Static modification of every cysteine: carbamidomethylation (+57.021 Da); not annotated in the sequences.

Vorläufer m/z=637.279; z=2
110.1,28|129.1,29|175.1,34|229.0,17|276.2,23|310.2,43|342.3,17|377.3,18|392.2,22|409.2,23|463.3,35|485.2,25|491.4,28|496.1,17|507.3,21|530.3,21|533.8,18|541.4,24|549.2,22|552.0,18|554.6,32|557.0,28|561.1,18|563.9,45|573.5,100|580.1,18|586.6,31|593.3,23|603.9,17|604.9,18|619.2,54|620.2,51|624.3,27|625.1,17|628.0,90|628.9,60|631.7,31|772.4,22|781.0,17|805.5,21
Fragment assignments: 175.1 (y1 +R), 496.1 (y4 +AHL), 628.0 (prec-H2O++), 110.1 (imm H)
Match: CETEEEAHLR
Chance of being right: 70%

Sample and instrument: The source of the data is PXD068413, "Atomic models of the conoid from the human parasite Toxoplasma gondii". Taxonomy: Toxoplasma gondii. Protease: trypsin. The peptides were measured on Orbitrap Eclipse. Fragment tolerance: 0.5 m/z.